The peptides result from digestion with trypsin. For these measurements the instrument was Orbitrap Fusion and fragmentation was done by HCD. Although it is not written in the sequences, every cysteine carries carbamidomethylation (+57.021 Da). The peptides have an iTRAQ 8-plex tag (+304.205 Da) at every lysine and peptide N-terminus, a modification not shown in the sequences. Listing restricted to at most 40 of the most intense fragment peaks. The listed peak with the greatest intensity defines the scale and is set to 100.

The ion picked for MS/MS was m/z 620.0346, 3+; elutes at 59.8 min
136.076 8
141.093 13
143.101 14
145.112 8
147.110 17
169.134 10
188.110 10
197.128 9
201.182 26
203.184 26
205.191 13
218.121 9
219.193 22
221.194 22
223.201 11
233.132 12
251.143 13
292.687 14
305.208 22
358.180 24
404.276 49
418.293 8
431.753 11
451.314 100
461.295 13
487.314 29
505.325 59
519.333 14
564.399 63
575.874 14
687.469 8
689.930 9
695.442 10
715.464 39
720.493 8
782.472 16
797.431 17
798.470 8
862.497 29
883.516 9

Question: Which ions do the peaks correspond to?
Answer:
- 451.314: y1 +K
- 564.399: y2 +L
- 695.442: y3 +M
- 782.472: y4 +S
- 883.516: y5 +T
- 404.276: b1 +V
- 505.325: b2 +T
- 715.464: b4 +PI
- 862.497: b5 +M(+15.99)
- 487.314: b2-18
- 687.469: a4
- 358.180: internal PIM(+15.99)

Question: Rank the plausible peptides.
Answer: VTPIM(+15.99)ITSMLK
Chance of being right: 99%
Next best: n/a

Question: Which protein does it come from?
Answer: Titin (A0A8D0P1X1), residues 2916 to 2926 (other genes whose proteins hold it: 31).

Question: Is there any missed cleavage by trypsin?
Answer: None present.